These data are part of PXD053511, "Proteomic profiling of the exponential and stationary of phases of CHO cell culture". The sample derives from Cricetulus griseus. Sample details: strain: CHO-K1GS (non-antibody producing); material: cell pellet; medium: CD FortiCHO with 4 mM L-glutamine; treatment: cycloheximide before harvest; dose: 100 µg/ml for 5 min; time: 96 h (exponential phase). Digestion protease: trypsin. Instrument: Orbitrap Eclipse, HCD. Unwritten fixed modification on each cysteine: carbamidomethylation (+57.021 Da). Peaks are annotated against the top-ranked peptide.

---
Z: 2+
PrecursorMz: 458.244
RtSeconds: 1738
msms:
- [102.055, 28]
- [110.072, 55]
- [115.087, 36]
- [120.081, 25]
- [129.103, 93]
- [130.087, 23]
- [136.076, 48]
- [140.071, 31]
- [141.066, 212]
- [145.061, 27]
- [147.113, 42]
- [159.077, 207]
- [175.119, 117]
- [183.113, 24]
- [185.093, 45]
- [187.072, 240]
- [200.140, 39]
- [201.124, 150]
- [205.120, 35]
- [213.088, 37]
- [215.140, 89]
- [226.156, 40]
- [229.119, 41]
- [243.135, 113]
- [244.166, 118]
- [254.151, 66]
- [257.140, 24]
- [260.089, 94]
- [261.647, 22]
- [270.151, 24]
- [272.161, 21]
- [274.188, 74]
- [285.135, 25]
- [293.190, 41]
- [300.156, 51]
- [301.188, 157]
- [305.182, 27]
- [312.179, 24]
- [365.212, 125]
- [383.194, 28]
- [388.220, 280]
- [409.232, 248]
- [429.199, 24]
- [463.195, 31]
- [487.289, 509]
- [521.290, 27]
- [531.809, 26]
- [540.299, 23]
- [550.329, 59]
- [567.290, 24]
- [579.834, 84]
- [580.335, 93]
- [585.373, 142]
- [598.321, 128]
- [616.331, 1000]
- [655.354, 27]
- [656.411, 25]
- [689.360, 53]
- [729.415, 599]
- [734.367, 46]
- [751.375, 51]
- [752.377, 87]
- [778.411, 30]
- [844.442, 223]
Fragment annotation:
147.113 y1 +K
244.166 y2 +P
301.188 y3 +G
388.220 y4 +S
487.289 y5 +V
616.331 y6 +E
729.415 y7 +I
365.212 y7^2
844.442 y8 +D
187.072 b2 +AD
300.156 b3 +I
429.199 b4 +E
129.103 y1-H2O
130.087 y1-NH3
226.156 y2-H2O
598.321 y6-H2O
159.077 a2
272.161 a3
145.061 SG internal
201.124 DI-CO internal
215.140 IE-CO internal
229.119 DI internal
243.135 IE internal
102.055 immonium E
Leading candidate: ADIEVSGPK (0.99)
Intensity explained: 66%; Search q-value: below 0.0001; Order not shown by the fragments: none